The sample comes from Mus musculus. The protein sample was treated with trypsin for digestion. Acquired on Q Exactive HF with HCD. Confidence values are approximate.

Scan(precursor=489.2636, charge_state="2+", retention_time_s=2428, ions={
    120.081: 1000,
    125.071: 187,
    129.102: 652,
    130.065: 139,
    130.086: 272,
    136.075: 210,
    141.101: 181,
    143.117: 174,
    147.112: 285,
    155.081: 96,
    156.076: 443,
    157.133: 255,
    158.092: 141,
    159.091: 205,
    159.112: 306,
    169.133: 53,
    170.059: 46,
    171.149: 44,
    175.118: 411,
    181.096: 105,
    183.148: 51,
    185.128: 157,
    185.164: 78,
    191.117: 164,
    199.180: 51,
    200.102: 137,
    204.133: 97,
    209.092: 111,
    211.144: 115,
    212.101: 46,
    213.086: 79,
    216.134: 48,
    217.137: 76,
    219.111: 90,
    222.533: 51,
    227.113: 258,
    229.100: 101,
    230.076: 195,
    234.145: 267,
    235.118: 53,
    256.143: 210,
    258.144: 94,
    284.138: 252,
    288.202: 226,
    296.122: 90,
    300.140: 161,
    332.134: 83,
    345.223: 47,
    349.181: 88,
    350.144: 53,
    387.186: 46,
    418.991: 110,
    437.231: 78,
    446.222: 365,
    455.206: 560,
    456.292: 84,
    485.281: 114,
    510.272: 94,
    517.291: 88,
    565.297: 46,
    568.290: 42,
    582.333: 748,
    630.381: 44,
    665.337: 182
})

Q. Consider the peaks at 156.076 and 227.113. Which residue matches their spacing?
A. Here the gap is 71.037, a match for alanine (A) with its residue mass of 71.037.

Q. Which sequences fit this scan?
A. LAQPLPMAH [very high, 99%]

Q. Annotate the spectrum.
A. 156.076 y1, 157.133 a2, 185.128 b2, 227.113 y2, 455.206 y4, 568.290 y5, 665.337 y6

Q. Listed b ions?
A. b2.